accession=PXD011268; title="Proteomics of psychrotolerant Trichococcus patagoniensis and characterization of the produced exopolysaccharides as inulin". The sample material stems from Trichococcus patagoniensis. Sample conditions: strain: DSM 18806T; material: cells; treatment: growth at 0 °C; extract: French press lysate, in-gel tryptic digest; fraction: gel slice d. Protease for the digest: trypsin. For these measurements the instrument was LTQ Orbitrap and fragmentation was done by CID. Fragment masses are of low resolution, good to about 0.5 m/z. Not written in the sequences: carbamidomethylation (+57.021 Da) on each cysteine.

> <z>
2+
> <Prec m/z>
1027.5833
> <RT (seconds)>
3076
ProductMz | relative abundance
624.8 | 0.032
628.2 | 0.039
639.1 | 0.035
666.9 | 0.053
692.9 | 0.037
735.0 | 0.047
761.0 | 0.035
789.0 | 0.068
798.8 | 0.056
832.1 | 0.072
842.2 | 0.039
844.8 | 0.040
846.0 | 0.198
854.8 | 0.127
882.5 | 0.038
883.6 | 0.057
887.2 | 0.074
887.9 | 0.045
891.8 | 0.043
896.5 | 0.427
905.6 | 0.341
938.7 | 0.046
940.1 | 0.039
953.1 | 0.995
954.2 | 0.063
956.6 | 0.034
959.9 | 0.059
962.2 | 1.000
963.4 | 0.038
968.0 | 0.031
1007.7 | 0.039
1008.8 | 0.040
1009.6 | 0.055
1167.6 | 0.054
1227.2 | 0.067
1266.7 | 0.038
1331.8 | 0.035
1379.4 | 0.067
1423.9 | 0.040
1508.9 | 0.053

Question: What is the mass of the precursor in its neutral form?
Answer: 2053.152 Da; that is (m/z − 1.00728) times 2.

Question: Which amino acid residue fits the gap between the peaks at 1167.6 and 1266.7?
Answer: gap=99.1; residue=valine (V); residue mass=99.1

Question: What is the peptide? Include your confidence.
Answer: KGAQDKPVEDVVIESITIL 99%

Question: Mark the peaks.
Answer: b16-H2O++ (846.0) | b16++ (854.8) | b17-H2O++ (896.5) | b17++ (905.6) | b18++ (962.2) | b11+ (1167.6) | b12+ (1266.7) | b14+ (1508.9)

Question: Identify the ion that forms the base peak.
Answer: The m/z 962.2 peak is b18++, meaning the first 18 residues (KGAQDKPVEDVVIESITI), charge 2+.

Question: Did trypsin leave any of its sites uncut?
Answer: Uncut after K1; total 1.